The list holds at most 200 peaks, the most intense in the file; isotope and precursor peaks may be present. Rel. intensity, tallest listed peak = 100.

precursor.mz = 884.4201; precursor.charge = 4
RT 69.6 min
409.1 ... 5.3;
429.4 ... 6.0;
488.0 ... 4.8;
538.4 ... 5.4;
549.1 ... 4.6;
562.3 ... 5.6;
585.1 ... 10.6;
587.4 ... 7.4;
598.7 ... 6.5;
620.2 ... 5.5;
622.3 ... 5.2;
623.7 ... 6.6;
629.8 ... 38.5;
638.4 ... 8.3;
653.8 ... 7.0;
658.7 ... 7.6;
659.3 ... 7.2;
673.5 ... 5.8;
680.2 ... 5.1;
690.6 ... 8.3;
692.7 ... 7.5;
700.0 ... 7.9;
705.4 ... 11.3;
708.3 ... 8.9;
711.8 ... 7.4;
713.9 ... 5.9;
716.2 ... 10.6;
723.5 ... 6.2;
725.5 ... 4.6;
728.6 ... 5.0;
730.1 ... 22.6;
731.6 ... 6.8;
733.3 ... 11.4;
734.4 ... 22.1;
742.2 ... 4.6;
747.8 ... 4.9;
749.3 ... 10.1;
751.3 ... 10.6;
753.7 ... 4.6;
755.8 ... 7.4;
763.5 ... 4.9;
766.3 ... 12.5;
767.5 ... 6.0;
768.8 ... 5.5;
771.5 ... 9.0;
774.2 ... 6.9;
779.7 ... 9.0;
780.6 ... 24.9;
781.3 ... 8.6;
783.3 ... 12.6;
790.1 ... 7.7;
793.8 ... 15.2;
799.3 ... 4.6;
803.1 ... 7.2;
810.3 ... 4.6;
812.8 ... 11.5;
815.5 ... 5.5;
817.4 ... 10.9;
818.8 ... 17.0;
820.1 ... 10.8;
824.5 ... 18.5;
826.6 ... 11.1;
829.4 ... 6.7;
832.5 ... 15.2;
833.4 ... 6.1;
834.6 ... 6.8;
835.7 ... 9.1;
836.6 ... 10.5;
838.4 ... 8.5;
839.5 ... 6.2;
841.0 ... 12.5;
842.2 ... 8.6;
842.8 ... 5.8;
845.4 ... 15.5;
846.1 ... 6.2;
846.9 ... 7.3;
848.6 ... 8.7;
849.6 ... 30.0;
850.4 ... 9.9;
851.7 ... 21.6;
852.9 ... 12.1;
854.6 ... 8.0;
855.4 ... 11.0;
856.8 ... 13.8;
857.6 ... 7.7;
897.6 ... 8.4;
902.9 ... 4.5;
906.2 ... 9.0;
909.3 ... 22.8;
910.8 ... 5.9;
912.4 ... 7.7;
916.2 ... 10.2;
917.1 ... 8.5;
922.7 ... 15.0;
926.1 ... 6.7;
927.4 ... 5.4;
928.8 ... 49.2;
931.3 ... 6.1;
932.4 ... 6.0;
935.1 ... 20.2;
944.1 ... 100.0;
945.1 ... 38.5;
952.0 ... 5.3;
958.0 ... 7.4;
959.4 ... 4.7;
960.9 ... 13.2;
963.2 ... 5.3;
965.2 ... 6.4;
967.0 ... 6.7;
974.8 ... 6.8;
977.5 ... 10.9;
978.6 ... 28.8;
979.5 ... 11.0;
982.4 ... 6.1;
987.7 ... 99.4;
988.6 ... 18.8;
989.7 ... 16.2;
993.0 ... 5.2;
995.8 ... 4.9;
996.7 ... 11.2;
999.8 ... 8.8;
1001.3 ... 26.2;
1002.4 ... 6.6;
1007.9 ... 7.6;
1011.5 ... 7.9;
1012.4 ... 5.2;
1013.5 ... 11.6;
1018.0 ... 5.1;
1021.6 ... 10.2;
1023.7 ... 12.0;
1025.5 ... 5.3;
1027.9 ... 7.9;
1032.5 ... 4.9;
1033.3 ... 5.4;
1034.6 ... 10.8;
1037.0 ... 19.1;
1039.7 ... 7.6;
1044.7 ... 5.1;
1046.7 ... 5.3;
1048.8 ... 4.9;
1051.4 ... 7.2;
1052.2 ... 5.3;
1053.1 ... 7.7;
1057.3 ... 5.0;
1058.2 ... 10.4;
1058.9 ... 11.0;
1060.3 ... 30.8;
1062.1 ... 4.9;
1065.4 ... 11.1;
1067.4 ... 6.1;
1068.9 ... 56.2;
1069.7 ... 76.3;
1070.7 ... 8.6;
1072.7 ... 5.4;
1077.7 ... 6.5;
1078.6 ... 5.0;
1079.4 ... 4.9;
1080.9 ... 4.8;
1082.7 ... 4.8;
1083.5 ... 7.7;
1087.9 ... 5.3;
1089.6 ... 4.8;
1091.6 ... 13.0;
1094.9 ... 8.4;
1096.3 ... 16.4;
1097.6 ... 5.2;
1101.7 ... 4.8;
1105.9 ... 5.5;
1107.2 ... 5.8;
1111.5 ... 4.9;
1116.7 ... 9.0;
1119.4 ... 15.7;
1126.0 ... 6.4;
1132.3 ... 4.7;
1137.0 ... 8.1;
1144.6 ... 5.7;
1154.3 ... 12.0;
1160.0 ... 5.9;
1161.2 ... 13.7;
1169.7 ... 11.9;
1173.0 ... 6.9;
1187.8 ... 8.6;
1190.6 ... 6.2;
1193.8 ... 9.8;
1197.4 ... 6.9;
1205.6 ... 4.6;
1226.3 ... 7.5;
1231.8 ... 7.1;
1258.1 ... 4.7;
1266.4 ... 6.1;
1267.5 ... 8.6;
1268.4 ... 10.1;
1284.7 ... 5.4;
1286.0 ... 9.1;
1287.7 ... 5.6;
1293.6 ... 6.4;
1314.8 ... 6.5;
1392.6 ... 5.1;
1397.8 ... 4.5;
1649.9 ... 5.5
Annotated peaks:
629.8,y19+++
730.1,y15++
734.4,b7-H2O+
780.6,y16++
824.5,y8-NH3+
928.8,y27+++
944.1,y19++
987.7,y20++
1067.4,b10+
1068.9,y21++
1267.5,b12-H2O+
Likeliest peptide: SGSEYN(deam)LPAFMSLYSPTETPSGSSTTPSSGRPLK
Match confidence: long shot
Other candidates: SGSEYNLPAFMSLYSPTETPSGSSTTPSSGRPLK as its M+1 isotope, long shot
Neutral mass: 3533.651 Da

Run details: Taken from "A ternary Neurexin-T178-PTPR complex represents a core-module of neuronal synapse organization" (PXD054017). Species in the dataset: Mus musculus and Rattus norvegicus. Sample conditions: material: brain membrane fraction; treatment: affinity purification with anti-NRX1A; method: Orbitrap Elite, CID top10. The digest was prepared with trypsin. Ions fragmented via CID. Expect fragment mass errors of up to 0.5 m/z.